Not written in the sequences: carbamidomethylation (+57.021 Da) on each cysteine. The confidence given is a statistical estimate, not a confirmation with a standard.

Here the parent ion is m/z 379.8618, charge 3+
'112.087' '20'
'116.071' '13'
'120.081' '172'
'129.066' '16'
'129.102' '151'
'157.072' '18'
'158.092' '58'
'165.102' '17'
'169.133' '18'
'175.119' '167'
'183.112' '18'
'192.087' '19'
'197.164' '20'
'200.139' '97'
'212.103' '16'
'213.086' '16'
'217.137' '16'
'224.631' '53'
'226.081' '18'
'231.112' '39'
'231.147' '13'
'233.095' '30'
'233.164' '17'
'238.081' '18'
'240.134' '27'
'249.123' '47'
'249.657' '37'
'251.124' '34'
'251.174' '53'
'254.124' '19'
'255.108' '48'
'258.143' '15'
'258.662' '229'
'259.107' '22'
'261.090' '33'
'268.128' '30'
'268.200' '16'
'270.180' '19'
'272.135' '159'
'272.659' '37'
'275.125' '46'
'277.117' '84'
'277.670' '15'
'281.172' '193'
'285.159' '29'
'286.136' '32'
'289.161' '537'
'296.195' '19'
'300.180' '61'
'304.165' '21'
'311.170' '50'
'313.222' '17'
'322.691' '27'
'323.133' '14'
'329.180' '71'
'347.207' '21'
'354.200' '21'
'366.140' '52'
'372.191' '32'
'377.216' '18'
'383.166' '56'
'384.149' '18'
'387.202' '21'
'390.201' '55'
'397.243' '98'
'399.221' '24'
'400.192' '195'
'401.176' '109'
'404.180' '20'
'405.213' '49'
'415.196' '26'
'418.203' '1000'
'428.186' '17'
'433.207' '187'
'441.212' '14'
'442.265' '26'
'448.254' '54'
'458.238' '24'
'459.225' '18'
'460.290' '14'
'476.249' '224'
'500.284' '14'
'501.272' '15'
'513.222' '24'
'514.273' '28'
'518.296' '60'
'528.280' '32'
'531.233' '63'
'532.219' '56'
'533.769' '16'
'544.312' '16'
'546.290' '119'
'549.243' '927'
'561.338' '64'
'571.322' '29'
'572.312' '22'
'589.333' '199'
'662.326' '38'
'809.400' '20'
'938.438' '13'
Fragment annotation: y1 (175.119), y2 (289.161), y3 (418.203), y4 (549.243), y4++ (275.125), y5 (662.326), y6 (809.400), y7 (938.438), y8++ (533.769), b2 (200.139), b3 (329.180), b4 (476.249), b5 (589.333), y1-NH3 (158.092), y2-NH3 (272.135), y3-H2O (400.192), y3-NH3 (401.176), y4-H2O (531.233), y4-NH3 (532.219), b2-NH3 (183.112), b3-H2O (311.170), b4-H2O (458.238), b4-NH3 (459.225), b5-H2O (571.322), a4 (448.254), a5 (561.338), ME-CO internal (233.095), KE-H2O internal (240.134), EF-CO internal (249.123), KE internal (258.143), EF-H2O internal (259.107), ME internal (261.090), EF internal (277.117), EFL-H2O internal (372.191), KEF-H2O internal (387.202), EFL internal (390.201), KEF internal (405.213), KEFL internal (518.296), imm R-NH3 (112.087), imm F (120.081)
Candidates:
1. AKEFLMENR (confidence 0.99)
Modifications: none
Chemical formula: C49H80N14O15S
Error: -1.1 ppm
Share of listed intensity explained: 68%
Backbone bonds with an ion: 8 of 8
Source protein: CST complex subunit STN1 (STN1, Q9H668)
Neutral mass: 1136.564 Da
Order taken from the database: none

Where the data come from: Taxonomy: Homo sapiens. Proteins were proteolysed with trypsin. The data were collected using HCD fragmentation.